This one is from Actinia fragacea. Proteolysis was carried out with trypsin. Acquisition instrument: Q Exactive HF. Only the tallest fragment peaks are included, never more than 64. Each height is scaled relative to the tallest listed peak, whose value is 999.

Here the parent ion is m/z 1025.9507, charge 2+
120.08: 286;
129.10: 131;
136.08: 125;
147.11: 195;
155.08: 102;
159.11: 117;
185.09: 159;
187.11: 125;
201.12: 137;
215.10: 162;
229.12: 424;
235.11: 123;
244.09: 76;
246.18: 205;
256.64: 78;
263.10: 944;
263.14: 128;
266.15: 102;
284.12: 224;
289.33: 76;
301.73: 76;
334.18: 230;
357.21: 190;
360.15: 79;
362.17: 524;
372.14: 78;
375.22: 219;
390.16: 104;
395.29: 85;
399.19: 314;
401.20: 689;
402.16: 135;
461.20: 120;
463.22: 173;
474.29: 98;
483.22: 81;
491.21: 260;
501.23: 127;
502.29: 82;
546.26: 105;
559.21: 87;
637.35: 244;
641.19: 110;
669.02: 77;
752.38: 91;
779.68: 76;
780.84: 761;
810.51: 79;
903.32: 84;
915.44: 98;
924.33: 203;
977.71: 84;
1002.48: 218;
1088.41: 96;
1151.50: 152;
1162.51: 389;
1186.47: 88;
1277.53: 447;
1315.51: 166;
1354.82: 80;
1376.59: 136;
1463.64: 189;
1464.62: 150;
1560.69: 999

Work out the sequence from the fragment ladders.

From precursor m/z 1025.9507 and charge 2+, the neutral mass comes to 2049.887 Da.

y series from the C-terminal end, starting value H2O + H+ (19.018):
y1 147.11: +128.09 = K
y2 246.18: +99.07 = V
y3 375.22: +129.04 = E
y4 474.29: +99.07 = V
y5 637.35: +163.06 = Y
y6 752.38: +115.03 = D
y7 915.44: +163.06 = Y
y8 1002.48: +87.04 = S
y9 1162.51: +160.03 = C(+57.02)
y10 1277.53: +115.02 = D
y11 1376.59: +99.06 = V
y12 1463.64: +87.05 = S
y13 1560.69: +97.05 = P
From the last y ion to the intact peptide (MH+): 490.20 = an unassigned stretch

b ladder, starting at 1.007 for a proton, read from the N-terminus:
b2 263.10: +262.09 = tentatively D + F, or M + M, order unknown
b3 362.17: +99.07 = V
b4 491.21: +129.04 = E

Sequence with mass gaps: <gap 262.09>VEPSVDC(+57.02)SYDYVEVK.

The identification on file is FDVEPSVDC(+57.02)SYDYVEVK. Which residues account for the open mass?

262.09 Da is FD, whose residues add up to 262.095.
Peptide mass: 2049.888 Da (calculated).

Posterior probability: 99%
Peak annotations: 120.08 is imm(F), 129.10 is y1-H2O, 136.08 is imm(Y), 147.11 is y1, 159.11 is internal SV-CO, 185.09 is internal PS, 187.11 is internal SV, 201.12 is internal VE-CO, 215.10 is internal DV, 229.12 is internal VE, 235.11 is a2, 246.18 is y2, 263.10 is b2, 263.14 is internal YV, 334.18 is a3, 357.21 is y3-H2O, 362.17 is b3, 375.22 is y3, 399.19 is internal PSVD, 463.22 is a4, 474.29 is y4, 491.21 is b4, 559.21 is internal PSVDC(+57.02), 637.35 is y5, 752.38 is y6, 780.84 is y13++, 915.44 is y7, 1002.48 is y8, 1162.51 is y9, 1277.53 is y10, 1376.59 is y11, 1463.64 is y12, 1560.69 is y13